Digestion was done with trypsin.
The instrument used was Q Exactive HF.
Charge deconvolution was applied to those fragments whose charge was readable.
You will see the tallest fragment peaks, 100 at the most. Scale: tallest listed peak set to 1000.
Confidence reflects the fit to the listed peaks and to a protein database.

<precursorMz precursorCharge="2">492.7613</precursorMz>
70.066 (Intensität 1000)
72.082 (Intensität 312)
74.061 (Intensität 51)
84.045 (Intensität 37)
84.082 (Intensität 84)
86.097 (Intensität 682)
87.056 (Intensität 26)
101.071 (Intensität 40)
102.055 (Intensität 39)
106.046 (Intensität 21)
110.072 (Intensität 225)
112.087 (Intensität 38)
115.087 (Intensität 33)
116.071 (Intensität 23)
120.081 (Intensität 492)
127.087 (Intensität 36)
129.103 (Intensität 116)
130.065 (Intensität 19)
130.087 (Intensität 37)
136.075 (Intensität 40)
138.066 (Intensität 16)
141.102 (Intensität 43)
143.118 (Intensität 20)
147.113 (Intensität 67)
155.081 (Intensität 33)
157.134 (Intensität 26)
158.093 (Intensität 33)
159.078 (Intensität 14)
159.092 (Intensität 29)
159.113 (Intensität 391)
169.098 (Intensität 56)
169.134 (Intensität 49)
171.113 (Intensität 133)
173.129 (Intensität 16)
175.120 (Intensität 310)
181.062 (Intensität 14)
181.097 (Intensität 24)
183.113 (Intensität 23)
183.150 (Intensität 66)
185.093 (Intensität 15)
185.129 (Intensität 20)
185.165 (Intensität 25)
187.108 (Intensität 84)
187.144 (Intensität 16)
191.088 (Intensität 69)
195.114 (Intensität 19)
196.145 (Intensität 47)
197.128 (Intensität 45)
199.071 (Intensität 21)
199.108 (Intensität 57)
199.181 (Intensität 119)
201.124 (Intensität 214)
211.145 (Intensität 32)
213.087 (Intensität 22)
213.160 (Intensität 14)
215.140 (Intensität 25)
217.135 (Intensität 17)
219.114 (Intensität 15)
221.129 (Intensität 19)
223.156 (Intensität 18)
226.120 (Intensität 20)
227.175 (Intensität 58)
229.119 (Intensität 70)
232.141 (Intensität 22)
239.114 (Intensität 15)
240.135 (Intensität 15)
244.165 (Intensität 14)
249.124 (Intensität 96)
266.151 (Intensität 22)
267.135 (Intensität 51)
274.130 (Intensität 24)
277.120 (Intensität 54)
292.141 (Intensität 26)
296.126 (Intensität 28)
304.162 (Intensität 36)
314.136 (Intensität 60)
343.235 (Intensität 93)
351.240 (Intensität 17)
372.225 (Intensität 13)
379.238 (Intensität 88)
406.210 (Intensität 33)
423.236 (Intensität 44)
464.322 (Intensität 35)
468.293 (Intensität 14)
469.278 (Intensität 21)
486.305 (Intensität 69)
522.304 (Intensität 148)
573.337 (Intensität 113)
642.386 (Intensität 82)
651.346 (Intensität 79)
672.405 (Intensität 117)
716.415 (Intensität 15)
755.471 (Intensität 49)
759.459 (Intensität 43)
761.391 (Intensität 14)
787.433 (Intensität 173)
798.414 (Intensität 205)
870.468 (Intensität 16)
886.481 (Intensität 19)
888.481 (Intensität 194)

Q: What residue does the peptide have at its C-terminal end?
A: Arginine, symbol R.

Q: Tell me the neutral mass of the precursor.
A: A neutral mass of 983.508 Da follows from (m/z − 1.00728) × 2.

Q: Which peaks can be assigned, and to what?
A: 175.120 y1, 423.236 y3, 522.304 y4, 651.346 y5, 798.414 y6, 187.108 b2, 158.093 y1-NH3, 406.210 y3-NH3, 169.098 b2-H2O, 159.113 a2, 72.082 immonium V, 74.061 immonium T, 84.045 immonium E-H2O, 102.055 immonium E, 112.087 immonium R-NH3, 120.081 immonium F

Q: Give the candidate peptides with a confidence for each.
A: SVFEVFTR
Confidence: 0.99

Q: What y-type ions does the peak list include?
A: y1, y3, y4, y5 and y6.

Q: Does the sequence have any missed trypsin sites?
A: Zero missed sites.

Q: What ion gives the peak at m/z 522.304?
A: m/z 522.304 is y4: the last 4 residues (VFTR), charge 1+.

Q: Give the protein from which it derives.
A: Nicotinate phosphoribosyltransferase (pncB1, A0ABY3Z7S7), residues 40 to 47.